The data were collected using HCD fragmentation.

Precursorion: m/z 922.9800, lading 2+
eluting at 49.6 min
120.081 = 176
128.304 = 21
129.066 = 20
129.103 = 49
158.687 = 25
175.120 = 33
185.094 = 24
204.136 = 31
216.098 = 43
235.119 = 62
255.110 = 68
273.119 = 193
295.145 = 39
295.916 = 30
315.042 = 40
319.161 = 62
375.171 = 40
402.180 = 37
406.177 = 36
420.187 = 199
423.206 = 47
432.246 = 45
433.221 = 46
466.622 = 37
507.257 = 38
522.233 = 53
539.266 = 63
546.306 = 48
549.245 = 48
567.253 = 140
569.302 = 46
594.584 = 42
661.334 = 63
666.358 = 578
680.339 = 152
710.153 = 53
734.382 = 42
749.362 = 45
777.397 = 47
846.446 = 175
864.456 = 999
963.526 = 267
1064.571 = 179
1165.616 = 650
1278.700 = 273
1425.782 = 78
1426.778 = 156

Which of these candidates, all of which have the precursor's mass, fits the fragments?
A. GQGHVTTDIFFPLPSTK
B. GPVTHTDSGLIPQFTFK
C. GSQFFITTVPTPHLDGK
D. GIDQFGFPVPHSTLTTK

Candidate C: GSQFFITTVPTPHLDGK. Matched b and y ions per candidate: 1 for A, 0 for B, 15 for C and 0 for D.

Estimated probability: 99%
Peaks accounted for: 120.081 = imm. F | 129.103 = y1-H2O | 204.136 = y2 | 216.098 = SQ internal | 235.119 = PH internal | 255.110 = b3-H2O | 273.119 = b3 | 295.145 = FF internal | 319.161 = y3 | 402.180 = b4-H2O | 420.187 = b4 | 432.246 = y4 | 433.221 = PTPH internal | 546.306 = PTPHL internal | 549.245 = b5-H2O | 567.253 = b5 | 569.302 = y5 | 661.334 = PTPHLD internal | 666.358 = y6 | 680.339 = b6 | 846.446 = y8-H2O | 864.456 = y8 | 963.526 = y9 | 1064.571 = y10 | 1165.616 = y11 | 1278.700 = y12 | 1425.782 = y13